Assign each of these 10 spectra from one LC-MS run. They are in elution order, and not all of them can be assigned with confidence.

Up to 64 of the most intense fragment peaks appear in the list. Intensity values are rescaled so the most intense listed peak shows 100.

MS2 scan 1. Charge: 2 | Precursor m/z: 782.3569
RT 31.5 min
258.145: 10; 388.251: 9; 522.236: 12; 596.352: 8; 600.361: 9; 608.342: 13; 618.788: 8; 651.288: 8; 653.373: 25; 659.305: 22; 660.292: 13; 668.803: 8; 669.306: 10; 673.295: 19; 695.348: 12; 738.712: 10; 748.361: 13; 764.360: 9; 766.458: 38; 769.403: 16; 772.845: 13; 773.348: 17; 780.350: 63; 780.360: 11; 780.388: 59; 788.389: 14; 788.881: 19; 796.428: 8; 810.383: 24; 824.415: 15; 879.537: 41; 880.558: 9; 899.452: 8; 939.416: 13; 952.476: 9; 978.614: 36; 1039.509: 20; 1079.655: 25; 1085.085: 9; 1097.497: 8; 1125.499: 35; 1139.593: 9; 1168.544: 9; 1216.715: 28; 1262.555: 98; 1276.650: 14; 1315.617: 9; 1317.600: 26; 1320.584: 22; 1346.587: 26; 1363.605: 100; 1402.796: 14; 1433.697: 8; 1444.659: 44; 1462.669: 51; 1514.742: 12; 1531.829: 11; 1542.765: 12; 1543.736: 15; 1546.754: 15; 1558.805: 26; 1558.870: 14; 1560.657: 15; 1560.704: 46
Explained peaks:
y5+	608.342
y7+ +TN[+0.9840]	824.415
y8+ +Q	952.476
y9+ +S	1039.509
y10+ +E	1168.544
y11+ +F	1315.617
parent-H2O++	773.348
Proposed peptide: M[+15.9949]TFESQTN[+0.9840]YLNAK [fair, 80%]
Precursor neutral mass: 1562.699 Da

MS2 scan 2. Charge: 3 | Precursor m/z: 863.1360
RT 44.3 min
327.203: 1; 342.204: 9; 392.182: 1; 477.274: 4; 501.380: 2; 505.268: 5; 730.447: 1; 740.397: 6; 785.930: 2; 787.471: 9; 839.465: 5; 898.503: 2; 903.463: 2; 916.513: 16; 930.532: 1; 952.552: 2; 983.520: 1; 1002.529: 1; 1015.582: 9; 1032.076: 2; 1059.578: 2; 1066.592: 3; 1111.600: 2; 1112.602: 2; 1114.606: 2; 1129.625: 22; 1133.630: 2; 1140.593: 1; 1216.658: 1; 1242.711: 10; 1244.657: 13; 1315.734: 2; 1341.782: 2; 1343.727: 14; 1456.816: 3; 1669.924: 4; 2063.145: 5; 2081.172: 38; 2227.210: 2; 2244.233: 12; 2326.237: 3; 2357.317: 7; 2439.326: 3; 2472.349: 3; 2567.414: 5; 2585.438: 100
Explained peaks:
y4+	501.380
y6+ +ND	730.447
y7+ +G	787.471
y8+ +E	916.513
y9+ +V	1015.582
b3+ +LDI	342.204
b4+ +Y	505.268
b8+	930.532
b9+ +E	1059.578
b11+ +GQ	1244.657
b12+ +V	1343.727
b13+ +I	1456.816
y8-H2O+	898.503
y10-H2O+	1112.602
y20-H2O+	2227.210
y20-NH3++	1114.606
a4+	477.274
a11+	1216.658
a12+	1315.734
internal PTK	327.203
internal DIY	392.182
Proposed peptide: LDIYPTKVEGQVIN[+0.9840]VEGNDKILK at M+1 [good, 90%]
Modified residues: deamidation on N14 | Precursor neutral mass: 2586.386 Da (M+1 peak) | Residues whose order the peaks leave open: L1-I3, P5-V8, G10-Q11, N18-D19, K20-K23

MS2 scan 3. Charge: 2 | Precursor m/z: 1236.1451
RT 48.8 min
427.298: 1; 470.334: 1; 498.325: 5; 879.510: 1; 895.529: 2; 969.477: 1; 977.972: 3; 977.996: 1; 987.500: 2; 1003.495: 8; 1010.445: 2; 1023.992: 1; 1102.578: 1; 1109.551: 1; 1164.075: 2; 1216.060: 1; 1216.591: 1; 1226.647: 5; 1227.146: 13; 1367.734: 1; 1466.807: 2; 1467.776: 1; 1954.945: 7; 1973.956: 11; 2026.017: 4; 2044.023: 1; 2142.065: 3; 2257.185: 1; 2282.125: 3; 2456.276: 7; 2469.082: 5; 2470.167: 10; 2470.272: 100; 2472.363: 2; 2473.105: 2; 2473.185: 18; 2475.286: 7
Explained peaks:
y19+	2044.023
b4+	427.298
b5+ +A	498.325
b9+	895.529
b14+	1367.734
b15+ +V	1466.807
y18-H2O+	1954.945
y18-H2O++	977.972
y19-H2O+	2026.017
a5+	470.334
parent-H2O++	1226.647
parent-NH3++	1227.146
Proposed peptide: TLIVAPQTAGC[+57.0215]VGVVPMQC[+57.0215]LQ[+0.9840]VK at M+1 [speculative, 20%] or TLIVAPQTAGC[+57.0215]VGVVPMQ[+0.9840]C[+57.0215]LQVK at M+1 [speculative, 20%] or TLIVAPQTAGC[+57.0215]VGVVPMQ[+0.9840]C[+57.0215]LQ[+0.9840]VK [speculative, 15%]
The 1 Da shift has two readings: isotope or deamidation.
Precursor neutral mass: 2470.276 Da (M+1 peak)

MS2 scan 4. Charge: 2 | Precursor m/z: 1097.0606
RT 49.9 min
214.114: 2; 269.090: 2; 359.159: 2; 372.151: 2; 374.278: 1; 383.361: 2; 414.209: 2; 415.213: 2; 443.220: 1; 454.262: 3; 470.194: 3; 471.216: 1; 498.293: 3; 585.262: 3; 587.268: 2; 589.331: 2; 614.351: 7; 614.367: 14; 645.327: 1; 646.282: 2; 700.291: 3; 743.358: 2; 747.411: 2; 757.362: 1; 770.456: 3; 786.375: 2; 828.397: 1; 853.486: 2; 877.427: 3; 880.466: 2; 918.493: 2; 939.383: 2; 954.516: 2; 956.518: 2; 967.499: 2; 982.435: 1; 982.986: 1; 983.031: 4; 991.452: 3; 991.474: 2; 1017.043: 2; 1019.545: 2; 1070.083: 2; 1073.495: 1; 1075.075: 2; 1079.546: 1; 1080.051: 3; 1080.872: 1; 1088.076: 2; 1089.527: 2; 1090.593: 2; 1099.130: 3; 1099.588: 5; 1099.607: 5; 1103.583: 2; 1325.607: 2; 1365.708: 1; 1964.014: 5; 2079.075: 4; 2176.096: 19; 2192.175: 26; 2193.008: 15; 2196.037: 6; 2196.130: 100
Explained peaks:
y5+	614.367
y7+ +GV	770.456
y8+ +W	956.518
y9+ +F	1103.583
y11+ +YV	1365.708
y12++ +K	747.411
y15++ +QVN[+0.9840]	918.493
y17+ +GA	1964.014
y18+ +N[+0.9840]	2079.075
b6+	585.262
b7+ +N[+0.9840]	700.291
b8+ +K	828.397
b9+ +Y	991.452
b3-H2O+	269.090
b10-NH3+	1073.495
Proposed peptide: NN[+0.9840]GAQVN[+0.9840]KYVFWGVPITQR [good, 85%] or N[+0.9840]NGAQVN[+0.9840]KYVFWGVPITQR [speculative, 10%]
The fragments leave the site open.
Modified residues: deamidation on N2 and deamidation on N7 | Precursor neutral mass: 2192.107 Da | Residues whose order the peaks leave open: G3-A4, Q5-V6, G13-V14, P15-R19

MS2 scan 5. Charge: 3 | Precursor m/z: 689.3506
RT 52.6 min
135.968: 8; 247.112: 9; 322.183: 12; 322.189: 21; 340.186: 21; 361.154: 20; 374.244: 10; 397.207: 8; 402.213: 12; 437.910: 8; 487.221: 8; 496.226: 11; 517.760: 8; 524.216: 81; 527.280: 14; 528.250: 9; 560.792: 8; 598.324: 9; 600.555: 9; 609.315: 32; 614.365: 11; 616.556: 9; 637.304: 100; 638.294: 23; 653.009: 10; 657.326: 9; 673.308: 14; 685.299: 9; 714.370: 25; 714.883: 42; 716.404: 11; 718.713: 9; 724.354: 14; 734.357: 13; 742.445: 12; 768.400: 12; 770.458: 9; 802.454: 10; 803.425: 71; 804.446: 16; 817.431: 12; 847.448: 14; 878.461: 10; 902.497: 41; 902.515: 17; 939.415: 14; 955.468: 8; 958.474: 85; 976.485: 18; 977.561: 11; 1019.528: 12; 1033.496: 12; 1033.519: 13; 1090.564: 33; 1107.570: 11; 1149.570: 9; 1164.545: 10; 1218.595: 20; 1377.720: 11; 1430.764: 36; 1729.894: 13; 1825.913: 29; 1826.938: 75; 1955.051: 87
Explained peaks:
y3+ +LNK	374.244
y6+ +Q[+0.9840]NV	716.404
y7+ +S	803.425
y7++	402.213
y8+ +V	902.497
y9+ +M	1033.519
y10+ +G	1090.564
b2+ +M[+15.9949]V	247.112
b3+ +N	361.154
b4+ +Y	524.216
b5+ +I	637.304
b6+ +P	734.357
b7+ +I	847.448
b8+ +E	976.485
b9+ +G	1033.496
b10+ +M	1164.545
b8-H2O+	958.474
a4+	496.226
internal PIE	340.186
internal PIEG	397.207
internal PIEGM	528.250
Proposed peptide: M[+15.9949]VNYIPIEGMVSQ[+0.9840]NVLNK [tentative, 55%] or M[+15.9949]VNYIPIEGMVSQN[+0.9840]VLNK [tentative, 40%]
The fragments leave the site open.
Precursor neutral mass: 2065.030 Da

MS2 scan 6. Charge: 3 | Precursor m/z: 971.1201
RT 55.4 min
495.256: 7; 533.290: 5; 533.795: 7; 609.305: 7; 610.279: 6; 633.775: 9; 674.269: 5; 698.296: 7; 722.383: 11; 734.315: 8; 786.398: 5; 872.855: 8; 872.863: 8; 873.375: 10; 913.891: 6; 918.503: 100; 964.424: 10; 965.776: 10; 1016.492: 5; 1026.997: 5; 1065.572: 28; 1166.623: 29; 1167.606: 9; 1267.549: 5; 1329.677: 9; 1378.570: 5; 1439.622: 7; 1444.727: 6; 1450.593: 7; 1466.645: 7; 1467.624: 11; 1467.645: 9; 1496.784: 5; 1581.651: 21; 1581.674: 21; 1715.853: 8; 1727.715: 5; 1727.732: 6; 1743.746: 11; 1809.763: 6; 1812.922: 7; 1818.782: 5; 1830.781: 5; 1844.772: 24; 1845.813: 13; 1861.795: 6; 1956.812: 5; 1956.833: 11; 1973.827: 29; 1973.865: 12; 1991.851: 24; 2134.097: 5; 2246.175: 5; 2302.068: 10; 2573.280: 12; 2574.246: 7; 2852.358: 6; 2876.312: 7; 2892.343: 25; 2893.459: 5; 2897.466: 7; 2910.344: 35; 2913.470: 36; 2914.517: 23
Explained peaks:
y4+	495.256
y5+ +N	609.305
y6+ +I	722.383
y8+ +PV	918.503
y9+ +F	1065.572
y9++	533.290
y10+ +T	1166.623
y11+ +Y	1329.677
b11+	1267.549
b13+ +EA	1467.624
b13++	734.315
b14+ +N	1581.674
b15++ +Y	872.863
b20+	2302.068
b12-H2O+	1378.570
b13-NH3+	1450.593
b15-NH3+	1727.715
a13+	1439.622
parent+	2910.344
y9++ isotope	533.795
Proposed peptide: KN[+0.9840]NGVC[+57.0215]IM[+15.9949]DFAEANYTFPVINSNFK at M+1 [tentative, 60%] or KNNGVC[+57.0215]IM[+15.9949]DFAEAN[+0.9840]YTFPVINSNFK at M+1 [speculative, 20%] or KNN[+0.9840]GVC[+57.0215]IM[+15.9949]DFAEAN[+0.9840]YTFPVINSNFK [speculative, 5%]
Precursor neutral mass: 2910.338 Da (M+1 peak)

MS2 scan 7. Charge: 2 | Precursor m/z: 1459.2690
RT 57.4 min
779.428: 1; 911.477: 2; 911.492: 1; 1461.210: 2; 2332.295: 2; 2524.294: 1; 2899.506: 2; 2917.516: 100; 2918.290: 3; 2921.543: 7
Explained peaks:
b8+	911.477
b7-NH3+	779.428
b23-NH3+	2524.294
parent+	2917.516
Proposed peptide: LNVNELIN[+0.9840]GNYLISLDLDNGQKVTEK [tentative, 40%] or LN[+0.9840]VNELINGNYLISLDLDNGQKVTEK [speculative, 5%] or LNVN[+0.9840]ELINGNYLISLDLDNGQKVTEK [speculative, 5%]
The fragments leave the site open.
Precursor neutral mass: 2916.523 Da

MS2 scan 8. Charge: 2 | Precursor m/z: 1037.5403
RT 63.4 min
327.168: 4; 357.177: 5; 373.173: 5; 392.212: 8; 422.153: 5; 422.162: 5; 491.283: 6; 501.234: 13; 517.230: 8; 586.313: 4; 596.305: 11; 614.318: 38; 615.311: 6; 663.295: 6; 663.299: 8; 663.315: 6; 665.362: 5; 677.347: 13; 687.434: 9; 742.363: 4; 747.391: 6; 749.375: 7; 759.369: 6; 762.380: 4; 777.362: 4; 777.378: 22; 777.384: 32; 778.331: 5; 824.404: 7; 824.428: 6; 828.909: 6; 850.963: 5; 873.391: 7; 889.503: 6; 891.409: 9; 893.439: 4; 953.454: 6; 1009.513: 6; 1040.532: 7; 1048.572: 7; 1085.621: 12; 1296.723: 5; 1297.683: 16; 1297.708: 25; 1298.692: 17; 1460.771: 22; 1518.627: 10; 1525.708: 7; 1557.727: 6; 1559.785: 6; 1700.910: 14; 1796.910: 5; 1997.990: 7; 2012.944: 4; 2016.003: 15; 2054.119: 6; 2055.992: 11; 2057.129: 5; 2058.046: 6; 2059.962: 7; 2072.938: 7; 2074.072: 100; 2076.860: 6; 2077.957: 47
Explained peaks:
y6+	687.434
y8+ +SD	889.503
y10+ +PV	1085.621
y12+ +PN[+0.9840]	1297.708
y13+ +Y	1460.771
b4+	373.173
b5+ +Q	501.234
b6+ +I	614.318
b7+ +Y	777.378
b6-H2O+	596.305
b7-H2O+	759.369
parent+	2074.072
Proposed peptide: N[+0.9840]SGIQIYPN[+0.9840]PVSDILNVTK [fair, 80%] or NSGIQ[+0.9840]IYPN[+0.9840]PVSDILNVTK [speculative, 5%]
The fragments leave the site open.
Precursor neutral mass: 2073.066 Da

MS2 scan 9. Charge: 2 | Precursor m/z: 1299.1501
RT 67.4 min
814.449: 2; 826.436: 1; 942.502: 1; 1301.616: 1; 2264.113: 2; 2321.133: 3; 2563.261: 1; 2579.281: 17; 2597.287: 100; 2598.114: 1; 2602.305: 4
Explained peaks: no assignments
Proposed peptide: unassigned
Precursor neutral mass: 2596.286 Da

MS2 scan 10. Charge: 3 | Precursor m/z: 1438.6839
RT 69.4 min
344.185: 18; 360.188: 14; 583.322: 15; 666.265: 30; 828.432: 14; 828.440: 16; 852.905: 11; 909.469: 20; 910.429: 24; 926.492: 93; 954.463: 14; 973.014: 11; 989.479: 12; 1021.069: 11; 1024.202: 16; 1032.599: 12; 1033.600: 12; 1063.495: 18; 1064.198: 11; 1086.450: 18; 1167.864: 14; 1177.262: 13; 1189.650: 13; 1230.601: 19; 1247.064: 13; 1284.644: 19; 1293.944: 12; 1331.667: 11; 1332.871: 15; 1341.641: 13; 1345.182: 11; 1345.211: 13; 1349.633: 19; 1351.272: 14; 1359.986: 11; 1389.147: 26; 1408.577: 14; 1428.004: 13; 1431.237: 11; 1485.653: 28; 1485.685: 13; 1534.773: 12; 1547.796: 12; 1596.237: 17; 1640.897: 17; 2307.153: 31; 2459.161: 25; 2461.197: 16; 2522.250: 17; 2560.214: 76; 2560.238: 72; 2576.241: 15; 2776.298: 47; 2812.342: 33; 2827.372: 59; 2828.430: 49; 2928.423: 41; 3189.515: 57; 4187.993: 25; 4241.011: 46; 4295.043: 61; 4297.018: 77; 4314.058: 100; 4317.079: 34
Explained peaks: no assignments
Proposed peptide: unassigned
Precursor neutral mass: 4313.030 Da

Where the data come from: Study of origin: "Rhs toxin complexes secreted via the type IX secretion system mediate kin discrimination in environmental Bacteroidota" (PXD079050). Species sampled: Chryseobacterium nematophagum. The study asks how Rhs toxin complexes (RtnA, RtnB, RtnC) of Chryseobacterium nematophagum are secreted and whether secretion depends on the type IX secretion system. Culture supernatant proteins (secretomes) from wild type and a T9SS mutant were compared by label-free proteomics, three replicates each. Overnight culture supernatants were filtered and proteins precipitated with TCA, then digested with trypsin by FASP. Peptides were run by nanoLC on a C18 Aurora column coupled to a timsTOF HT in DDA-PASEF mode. Conditions of this sample: material: culture supernatant (secreted proteins); genotype: wild type; time: overnight culture; extract: TCA precipitation. For digestion, trypsin was used. Analysis was carried out on timsTOF HT.